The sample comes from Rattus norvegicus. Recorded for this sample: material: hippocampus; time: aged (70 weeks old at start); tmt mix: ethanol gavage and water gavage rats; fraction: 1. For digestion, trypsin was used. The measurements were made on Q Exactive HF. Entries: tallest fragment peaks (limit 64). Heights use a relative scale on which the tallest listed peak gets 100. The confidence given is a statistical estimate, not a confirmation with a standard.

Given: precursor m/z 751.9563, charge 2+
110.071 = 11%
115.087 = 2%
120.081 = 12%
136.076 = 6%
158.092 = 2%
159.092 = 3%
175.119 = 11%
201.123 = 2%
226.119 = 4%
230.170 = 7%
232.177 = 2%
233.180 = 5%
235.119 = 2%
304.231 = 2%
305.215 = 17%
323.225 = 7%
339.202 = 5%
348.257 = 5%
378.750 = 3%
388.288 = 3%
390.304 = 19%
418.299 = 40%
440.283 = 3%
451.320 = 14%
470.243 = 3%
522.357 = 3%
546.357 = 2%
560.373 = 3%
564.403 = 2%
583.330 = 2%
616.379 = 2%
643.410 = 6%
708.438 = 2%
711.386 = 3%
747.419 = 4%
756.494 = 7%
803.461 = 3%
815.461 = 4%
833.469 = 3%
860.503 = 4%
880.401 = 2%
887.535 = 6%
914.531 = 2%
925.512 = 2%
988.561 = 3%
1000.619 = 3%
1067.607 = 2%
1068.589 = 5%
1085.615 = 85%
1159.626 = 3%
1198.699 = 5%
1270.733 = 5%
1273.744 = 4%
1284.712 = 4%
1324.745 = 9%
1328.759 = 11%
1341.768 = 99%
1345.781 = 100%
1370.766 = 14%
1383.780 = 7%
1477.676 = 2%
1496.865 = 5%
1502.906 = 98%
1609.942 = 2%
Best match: [+304.2071]-LPQLMLQSLR
P(correct): 0.99
Modifications: a TMTpro tag on the N-terminus; Precursor mass error: +0.4 ppm; Intensity explained: 46%; Bond coverage: 7 of 9
Ions assigned:
- 1502.91: prec
- 1085.62: y9
- 418.30: b1
- 390.30: a1
- 305.22: cleaved tag
- 175.12: y1
- 756.49: b4
- 643.41: b3
- 887.54: b5
- 1068.59: y9-NH3
- 339.20: internal PQL
- 860.50: y7
- 747.42: y6
- 711.39: internal PQLMLQ
- 470.24: internal PQLM
- 1000.62: b6
- 988.56: y8
- 583.33: internal PQLML
- 158.09: y1-NH3
- 616.38: y5
- 1067.61: y9-H2O